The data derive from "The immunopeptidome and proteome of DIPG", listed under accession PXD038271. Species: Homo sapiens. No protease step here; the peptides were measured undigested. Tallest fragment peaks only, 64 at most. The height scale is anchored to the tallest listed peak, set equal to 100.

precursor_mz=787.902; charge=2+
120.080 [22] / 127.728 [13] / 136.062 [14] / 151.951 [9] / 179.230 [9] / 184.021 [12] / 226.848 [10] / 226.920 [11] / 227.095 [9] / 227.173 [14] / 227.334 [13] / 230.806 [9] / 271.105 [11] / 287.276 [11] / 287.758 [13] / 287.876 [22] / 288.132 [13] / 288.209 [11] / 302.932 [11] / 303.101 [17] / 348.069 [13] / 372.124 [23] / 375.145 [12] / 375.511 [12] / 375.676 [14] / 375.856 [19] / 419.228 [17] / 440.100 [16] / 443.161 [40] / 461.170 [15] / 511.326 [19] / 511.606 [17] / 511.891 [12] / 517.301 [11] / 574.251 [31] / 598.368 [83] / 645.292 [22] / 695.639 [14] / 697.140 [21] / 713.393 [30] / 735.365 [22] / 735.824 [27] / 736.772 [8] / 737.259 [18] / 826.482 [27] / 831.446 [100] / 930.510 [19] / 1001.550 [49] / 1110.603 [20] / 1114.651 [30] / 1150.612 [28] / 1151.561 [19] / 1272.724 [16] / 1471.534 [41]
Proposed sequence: [Acetyl]-MESALAVPRLPPHD
P(correct): 0.99
Calculated monoisotopic mass: 1573.7923 Da
Intensity explained: 35%
From protein: Trans-3-hydroxy-L-proline dehydratase (L3HYPDH, Q96EM0)
Protein positions: 1-14
Species: Homo sapiens
Neutral mass: 1573.789 Da
Residues the ladder does not order: M1-E2, S3-A4, P8-L10, H13-D14
Fragment assignments: 271.105 is y2, 303.101 is b2, 372.124 is b3-H2O, 443.161 is b4-H2O, 461.170 is b4, 574.251 is b5, 645.292 is b6, 831.446 is y7, 930.510 is y8, 1001.550 is y9, 1110.603 is b10, 1114.651 is y10, 1272.724 is y12